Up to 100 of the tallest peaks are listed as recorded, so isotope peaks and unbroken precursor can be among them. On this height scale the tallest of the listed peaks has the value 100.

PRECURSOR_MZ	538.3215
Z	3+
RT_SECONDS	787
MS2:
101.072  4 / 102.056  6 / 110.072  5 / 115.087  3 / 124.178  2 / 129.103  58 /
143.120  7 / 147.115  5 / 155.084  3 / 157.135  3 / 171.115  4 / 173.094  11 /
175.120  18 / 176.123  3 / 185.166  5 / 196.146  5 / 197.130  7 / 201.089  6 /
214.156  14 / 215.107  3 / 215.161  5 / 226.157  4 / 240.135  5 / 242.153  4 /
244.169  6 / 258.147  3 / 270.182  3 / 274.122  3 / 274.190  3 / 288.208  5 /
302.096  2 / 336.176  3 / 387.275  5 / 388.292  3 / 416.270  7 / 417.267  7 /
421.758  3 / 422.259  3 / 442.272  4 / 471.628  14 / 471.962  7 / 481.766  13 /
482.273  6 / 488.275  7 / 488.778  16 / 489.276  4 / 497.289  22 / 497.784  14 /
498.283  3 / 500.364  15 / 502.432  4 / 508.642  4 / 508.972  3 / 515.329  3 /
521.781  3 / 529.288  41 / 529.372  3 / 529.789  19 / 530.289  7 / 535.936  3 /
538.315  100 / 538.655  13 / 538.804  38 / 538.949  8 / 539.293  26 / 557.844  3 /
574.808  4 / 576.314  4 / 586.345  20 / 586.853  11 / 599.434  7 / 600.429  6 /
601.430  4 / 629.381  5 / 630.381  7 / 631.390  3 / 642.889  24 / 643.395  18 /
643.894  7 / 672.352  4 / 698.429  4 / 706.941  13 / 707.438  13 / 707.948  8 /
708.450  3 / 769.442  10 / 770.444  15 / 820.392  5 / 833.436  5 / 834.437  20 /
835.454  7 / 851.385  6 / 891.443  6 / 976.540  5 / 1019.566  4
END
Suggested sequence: AEKLGNSGEKVILVR, confident, 99%
Mods: none
Elemental formula: C70H125N21O22
Calculated mass: 1611.9308 Da
Backbone bonds with an ion: 9 of 14
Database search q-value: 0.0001
Source protein: Pyruvate, phosphate dikinase (DEACI_1288, A0A8S0X7P4)
Taxon: Acididesulfobacillus acetoxydans
Measured neutral mass: 1611.943 Da
Order taken from the database: A1-E2, N6-K10
Explained peaks:
- E immonium, 102.056
- a2, 173.094
- y1, 175.120
- y1 iso1, 176.123
- b2, 201.089
- y2, 274.190
- y3, 387.275
- b4, 442.272
- y13^3+, 471.628
- y13^3+ iso1, 471.962
- y4, 500.364
- y10^2+, 557.844
- y11^2+, 586.345
- y5, 599.434
- y12^2+, 642.889
- y12^2+ iso1, 643.395
- y12^2+ iso2, 643.894
- y13-NH3^2+, 698.429
- y13^2+, 706.941
- y13^2+ iso1, 707.438

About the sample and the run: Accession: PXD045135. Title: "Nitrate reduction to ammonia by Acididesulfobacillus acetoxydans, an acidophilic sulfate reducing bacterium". Source organism: Acididesulfobacillus acetoxydans. Digestion was done with trypsin. Acquisition details: instrument Orbitrap Exploris 480, fragmentation HCD.